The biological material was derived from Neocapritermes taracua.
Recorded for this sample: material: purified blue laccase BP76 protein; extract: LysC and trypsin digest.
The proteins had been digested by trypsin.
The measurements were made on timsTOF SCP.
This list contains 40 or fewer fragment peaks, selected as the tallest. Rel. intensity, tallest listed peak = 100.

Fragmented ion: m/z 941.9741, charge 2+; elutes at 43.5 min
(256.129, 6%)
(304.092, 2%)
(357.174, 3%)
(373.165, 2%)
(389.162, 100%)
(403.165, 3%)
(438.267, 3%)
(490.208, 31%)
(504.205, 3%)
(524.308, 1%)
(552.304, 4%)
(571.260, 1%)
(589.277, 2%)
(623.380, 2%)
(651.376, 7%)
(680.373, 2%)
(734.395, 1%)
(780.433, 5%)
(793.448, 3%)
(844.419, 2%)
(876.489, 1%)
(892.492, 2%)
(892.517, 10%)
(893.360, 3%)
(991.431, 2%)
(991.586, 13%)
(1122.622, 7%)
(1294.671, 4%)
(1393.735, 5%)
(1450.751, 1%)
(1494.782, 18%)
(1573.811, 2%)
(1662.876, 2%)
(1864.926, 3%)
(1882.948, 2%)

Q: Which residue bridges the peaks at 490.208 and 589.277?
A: It works out to 99.069, which fits valine (V) (residue mass 99.068).

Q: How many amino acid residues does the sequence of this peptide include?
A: The peptide is 19 residues long.

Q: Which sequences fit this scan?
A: VPLGANVQIVMGDVTPASD
Confidence: very strong, 99%

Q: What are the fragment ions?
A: 304.092: int MGD; 357.174: int TPAS; 373.165: int GDVT; 389.162: y(4); 438.267: b(5); 490.208: y(5); 552.304: b(6); 589.277: y(6); 623.380: a(7); 651.376: b(7); 892.517: b(9); 991.431: y(10); 991.586: b(10); 1122.622: b(11); 1294.671: b(13); 1393.735: b(14); 1494.782: b(15); 1573.811: b(16)-H2O; 1662.876: b(17); 1882.948: precursor